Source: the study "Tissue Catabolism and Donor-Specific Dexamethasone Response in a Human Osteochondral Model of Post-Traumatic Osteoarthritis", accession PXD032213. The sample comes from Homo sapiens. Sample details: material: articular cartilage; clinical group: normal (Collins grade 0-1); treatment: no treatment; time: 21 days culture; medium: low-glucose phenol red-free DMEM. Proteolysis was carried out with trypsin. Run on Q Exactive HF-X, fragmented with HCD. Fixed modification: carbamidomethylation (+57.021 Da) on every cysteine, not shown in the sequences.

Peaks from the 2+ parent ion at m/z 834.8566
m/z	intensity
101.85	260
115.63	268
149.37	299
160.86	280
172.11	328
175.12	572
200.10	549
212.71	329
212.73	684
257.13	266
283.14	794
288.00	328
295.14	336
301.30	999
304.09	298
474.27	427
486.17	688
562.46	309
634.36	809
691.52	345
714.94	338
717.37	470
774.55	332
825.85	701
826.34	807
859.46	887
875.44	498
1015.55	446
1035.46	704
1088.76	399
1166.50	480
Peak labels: 172.11 [a2], 175.12 [y1], 200.10 [b2], 257.13 [b3], 474.27 [y4], 486.17 [b5-NH3], 717.37 [y6], 825.85 [precursor-H2O^2], 826.34 [precursor-NH3^2], 875.44 [y8], 1035.46 [y9], 1166.50 [y10]
Interpretation: QAGMDMCSAGWLADR
Probability: 99%
Not ruled out: nothing close
Formula: C67H105N21O23S3; Monoisotopic mass: 1667.6854 Da; Precursor mass error: +7.9 ppm; Bonds covered: 8 of 14; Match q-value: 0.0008; Taxon: Homo sapiens; Residues the ladder does not order: Q1-A2, M4-D5, S8-A9, G10-W11, L12-D14